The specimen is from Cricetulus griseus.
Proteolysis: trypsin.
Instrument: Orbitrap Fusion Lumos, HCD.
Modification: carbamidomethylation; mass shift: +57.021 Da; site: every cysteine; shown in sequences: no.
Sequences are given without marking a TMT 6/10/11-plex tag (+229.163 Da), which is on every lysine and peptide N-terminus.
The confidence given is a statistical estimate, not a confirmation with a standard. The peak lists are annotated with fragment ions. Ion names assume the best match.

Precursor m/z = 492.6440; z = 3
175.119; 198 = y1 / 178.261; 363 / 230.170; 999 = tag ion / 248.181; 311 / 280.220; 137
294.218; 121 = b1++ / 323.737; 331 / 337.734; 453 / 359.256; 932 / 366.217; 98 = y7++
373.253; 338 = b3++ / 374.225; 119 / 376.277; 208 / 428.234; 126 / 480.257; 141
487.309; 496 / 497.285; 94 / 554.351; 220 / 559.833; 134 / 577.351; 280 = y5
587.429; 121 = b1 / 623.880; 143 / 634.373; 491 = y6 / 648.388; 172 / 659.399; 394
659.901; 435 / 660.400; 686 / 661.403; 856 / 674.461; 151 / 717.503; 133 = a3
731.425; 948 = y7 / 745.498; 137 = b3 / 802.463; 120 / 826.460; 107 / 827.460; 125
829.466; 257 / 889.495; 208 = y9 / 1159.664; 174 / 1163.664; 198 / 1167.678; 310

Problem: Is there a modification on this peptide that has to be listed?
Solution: No modification to report.

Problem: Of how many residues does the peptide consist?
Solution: Peptide length = 10 residues.

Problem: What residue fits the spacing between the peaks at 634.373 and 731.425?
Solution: Observed difference: 97.052. Matching residue: proline (P). Residue mass: 97.053.

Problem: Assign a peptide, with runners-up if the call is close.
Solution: KASPGGVFVR
Probability correct: 0.85
Other candidates: KSAPGGVFVR - 0.10
The peaks leave doubt about the order of one residue pair.

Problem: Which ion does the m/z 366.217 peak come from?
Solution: m/z: 366.217 | Ion: y7++ | Description: the last 7 residues (PGGVFVR), charge 2+